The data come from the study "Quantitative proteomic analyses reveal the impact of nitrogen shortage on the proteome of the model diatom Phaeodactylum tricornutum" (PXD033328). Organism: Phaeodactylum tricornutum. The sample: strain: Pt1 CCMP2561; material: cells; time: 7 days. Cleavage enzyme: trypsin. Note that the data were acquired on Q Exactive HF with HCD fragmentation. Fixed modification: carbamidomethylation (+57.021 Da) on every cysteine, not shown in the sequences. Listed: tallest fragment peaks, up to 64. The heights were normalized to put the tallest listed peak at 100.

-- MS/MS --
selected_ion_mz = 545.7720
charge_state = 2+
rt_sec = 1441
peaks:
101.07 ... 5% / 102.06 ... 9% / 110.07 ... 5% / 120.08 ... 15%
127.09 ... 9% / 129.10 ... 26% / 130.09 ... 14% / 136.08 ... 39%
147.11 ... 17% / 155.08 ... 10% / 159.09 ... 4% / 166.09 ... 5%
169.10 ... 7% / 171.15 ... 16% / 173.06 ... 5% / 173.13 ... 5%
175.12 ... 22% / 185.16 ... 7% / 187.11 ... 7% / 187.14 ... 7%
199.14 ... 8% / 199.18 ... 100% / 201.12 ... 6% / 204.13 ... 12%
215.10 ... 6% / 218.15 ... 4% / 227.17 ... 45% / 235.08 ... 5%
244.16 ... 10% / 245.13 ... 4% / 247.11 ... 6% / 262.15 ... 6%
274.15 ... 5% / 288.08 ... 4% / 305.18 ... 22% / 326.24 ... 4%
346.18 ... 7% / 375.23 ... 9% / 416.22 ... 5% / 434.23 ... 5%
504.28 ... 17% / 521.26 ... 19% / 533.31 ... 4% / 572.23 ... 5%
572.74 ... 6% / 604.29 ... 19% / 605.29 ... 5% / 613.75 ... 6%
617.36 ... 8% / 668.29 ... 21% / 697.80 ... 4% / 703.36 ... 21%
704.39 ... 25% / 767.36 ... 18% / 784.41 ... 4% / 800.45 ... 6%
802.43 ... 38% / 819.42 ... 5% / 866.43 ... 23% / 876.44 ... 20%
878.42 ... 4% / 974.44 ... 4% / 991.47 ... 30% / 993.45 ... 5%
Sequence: VN[Deamidated]GDSIEISR
Estimated confidence: 99%
Modified residues: deamidation on N2
Chemical formula: C44H75N13O19
Explained intensity: 21%
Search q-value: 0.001
Taxon: Phaeodactylum tricornutum
Observed mass: 1089.529 Da
Peak annotations:
991.47,y9
704.39,y6
175.12,y1
876.44,y8
504.28,y4
375.23,y3
102.06,imm. E
617.36,y5
187.11,a2
215.10,b2
262.15,y2
819.42,y7
974.44,y9-NH3
245.13,y2-NH3